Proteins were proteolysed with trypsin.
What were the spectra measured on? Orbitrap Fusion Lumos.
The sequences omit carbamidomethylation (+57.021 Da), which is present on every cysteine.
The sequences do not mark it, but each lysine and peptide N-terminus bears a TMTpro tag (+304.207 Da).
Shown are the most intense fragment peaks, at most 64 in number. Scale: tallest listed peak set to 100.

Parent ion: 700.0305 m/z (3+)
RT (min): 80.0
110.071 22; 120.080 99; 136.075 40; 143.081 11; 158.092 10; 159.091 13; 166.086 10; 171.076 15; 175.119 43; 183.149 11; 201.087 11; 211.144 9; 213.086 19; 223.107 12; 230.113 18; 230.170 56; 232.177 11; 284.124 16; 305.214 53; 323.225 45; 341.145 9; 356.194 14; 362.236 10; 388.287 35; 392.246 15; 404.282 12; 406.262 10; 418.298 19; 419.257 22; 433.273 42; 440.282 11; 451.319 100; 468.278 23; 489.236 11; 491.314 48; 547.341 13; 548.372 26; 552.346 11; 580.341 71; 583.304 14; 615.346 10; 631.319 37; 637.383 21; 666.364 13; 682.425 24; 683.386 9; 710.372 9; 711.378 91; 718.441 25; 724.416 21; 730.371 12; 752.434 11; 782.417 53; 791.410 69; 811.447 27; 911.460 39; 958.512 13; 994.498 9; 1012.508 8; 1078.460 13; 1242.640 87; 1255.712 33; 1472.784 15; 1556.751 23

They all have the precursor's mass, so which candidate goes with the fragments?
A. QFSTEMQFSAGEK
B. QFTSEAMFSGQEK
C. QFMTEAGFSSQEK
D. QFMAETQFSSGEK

D, sequence QFMAETQFSSGEK.

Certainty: very strong, 99%
Labelled peaks: 451.319: y1, 637.383: y3, 724.416: y4, 811.447: y5, 958.512: y6, 433.273: b1, 580.341: b2, 711.378: b3, 782.417: b4, 911.460: b5, 1012.508: b6, 994.498: b6-H2O, 552.346: a2, 683.386: a3, 120.080: imm. F, 305.214: whole tag